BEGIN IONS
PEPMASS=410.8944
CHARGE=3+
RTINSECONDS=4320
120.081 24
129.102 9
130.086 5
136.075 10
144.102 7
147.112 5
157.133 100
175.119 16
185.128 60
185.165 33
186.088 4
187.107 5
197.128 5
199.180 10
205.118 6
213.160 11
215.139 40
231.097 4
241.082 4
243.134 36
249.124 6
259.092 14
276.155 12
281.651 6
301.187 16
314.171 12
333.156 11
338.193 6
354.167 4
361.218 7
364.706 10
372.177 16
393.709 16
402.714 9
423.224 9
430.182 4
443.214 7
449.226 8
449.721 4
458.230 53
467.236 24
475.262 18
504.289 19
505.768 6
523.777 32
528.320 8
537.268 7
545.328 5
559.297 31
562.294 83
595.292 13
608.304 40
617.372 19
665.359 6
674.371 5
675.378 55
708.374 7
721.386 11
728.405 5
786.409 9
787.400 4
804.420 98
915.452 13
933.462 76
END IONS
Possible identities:
1. IALEELSNK[Carboxymethyl]R: 0.75
Neutral mass: 1229.661 Da
Fragment annotation:
157.133 → a2
175.119 → y1
185.128 → b2
215.139 → LE-CO internal
231.097 → EE-CO internal
241.082 → EE-H2O internal
243.134 → LE internal
259.092 → EE internal
281.651 → y4 2+
314.171 → ALE internal
338.193 → y5 2+
354.167 → LEE-H2O internal
361.218 → y2
372.177 → LEE internal
393.709 → y6-H2O 2+
402.714 → y6 2+
443.214 → ALEE internal
467.236 → y7 2+
475.262 → y3
523.777 → y8 2+
559.297 → y9 2+
562.294 → y4
675.378 → y5
786.409 → y6-H2O
787.400 → y6-NH3
804.420 → y6
915.452 → y7-H2O
933.462 → y7

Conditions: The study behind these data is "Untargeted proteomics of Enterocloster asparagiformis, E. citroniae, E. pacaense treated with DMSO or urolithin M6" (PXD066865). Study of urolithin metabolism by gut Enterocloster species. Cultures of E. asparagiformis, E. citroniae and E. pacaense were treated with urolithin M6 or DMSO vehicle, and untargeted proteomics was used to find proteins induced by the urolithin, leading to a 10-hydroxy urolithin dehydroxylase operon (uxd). The sample: material: cell lysate; treatment: vehicle (DMSO); time: 4 h. Digested with trypsin. Spectra were acquired on Orbitrap Fusion.